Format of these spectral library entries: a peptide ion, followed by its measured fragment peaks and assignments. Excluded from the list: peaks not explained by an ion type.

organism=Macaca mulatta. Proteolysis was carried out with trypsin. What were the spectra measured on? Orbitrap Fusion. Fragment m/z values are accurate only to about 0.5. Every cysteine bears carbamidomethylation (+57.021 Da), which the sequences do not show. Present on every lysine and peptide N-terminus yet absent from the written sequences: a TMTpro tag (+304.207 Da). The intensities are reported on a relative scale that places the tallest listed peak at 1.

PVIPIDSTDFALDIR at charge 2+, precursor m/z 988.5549
<pre>
{288.2, 0.07} (y2)
{473.3, 0.14} (a2)
{501.3, 0.42} (b2)
{502.3, 0.07} (b2 iso1)
{586.4, 0.17} (a3)
{614.4, 0.87} (b3)
{615.3, 0.23} (b3 iso1)
{734.4, 0.32} (y6)
{735.3, 0.13} (y6 iso1)
{824.5, 0.07} (b5)
{825.5, 0.03} (b5 iso1)
{939.6, 0.28} (b6)
{940.5, 0.12} (b6 iso1)
{979.6, 0.05} (prec-H2O++)
{1037.4, 0.33} (y9)
{1038.5, 0.24} (y9 iso1)
{1152.4, 0.05} (y10)
{1242.6, 0.17} (b9)
{1243.6, 0.15} (b9 iso1)
{1345.6, 0.03} (y12-NH3)
{1362.6, 1.00} (y12)
{1460.8, 0.03} (b11)
{1475.7, 0.16} (y13)
{1476.7, 0.14} (y13 iso1)
{1573.8, 0.03} (b12)
{1574.7, 0.04} (y14)
{1688.8, 0.44} (b13)
{1689.8, 0.47} (b13 iso1)
{1801.9, 0.05} (b14)
{1802.9, 0.03} (b14 iso1)
</pre>
Match probability: 0.99

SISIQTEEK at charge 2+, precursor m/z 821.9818
<pre>
{392.2, 0.28} (b1)
{451.3, 0.61} (y1)
{505.3, 0.38} (b2)
{562.4, 0.15} (y2-H2O)
{580.3, 0.82} (y2)
{592.3, 0.57} (b3)
{687.3, 0.31} (b4-H2O)
{705.5, 0.74} (b4)
{709.4, 0.46} (y3)
{810.5, 0.74} (y4)
{812.9, 0.70} (prec-H2O++)
{833.5, 0.38} (b5)
{834.5, 0.26} (b5 iso1)
{921.5, 0.29} (y5-NH3)
{934.4, 0.19} (b6)
{938.5, 0.70} (y5)
{939.3, 0.14} (y5 iso1)
{1045.6, 0.17} (b7-H2O)
{1051.5, 0.26} (y6)
{1052.5, 0.14} (y6 iso1)
{1063.5, 0.51} (b7)
{1138.6, 1.00} (y7)
{1139.5, 0.29} (y7 iso1)
{1192.6, 0.68} (b8)
{1193.6, 0.15} (b8 iso1)
{1251.6, 0.29} (y8)
</pre>
Match probability: 0.99

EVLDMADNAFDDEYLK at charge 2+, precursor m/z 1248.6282
<pre>
{434.2, 0.24} (b1)
{451.3, 0.33} (y1)
{533.3, 0.18} (b2)
{564.4, 0.19} (y2)
{646.3, 0.26} (b3)
{727.5, 0.17} (y3)
{761.4, 0.93} (b4)
{762.3, 0.27} (b4 iso1)
{838.4, 0.14} (y4-H2O)
{856.5, 0.43} (y4)
{857.5, 0.20} (y4 iso1)
{892.4, 0.17} (b5)
{963.5, 0.29} (b6)
{964.5, 0.15} (b6 iso1)
{971.4, 0.65} (y5)
{972.5, 0.31} (y5 iso1)
{1078.5, 1.00} (b7)
{1079.5, 0.54} (b7 iso1)
{1086.6, 0.27} (y6)
{1087.6, 0.14} (y6 iso1)
{1192.6, 0.28} (b8)
{1233.6, 0.16} (y7)
{1263.5, 0.21} (b9)
{1304.7, 0.19} (y8)
{1305.6, 0.13} (y8 iso1)
{1392.7, 0.25} (b10-H2O)
{1410.6, 0.20} (b10)
{1418.7, 0.93} (y9)
{1419.6, 0.56} (y9 iso1)
{1525.6, 0.60} (b11)
{1526.6, 0.34} (b11 iso1)
{1533.6, 0.25} (y10)
{1534.7, 0.17} (y10 iso1)
{1604.7, 0.21} (y11)
{1605.7, 0.17} (y11 iso1)
{1640.6, 0.42} (b12)
{1641.6, 0.34} (b12 iso1)
{1735.8, 0.71} (y12)
{1736.7, 0.66} (y12 iso1)
{1769.7, 0.29} (b13)
{1770.7, 0.28} (b13 iso1)
{1850.8, 0.23} (y13)
{1851.8, 0.22} (y13 iso1)
{1963.9, 0.16} (y14)
{1964.9, 0.16} (y14 iso1)
</pre>
Match probability: 0.99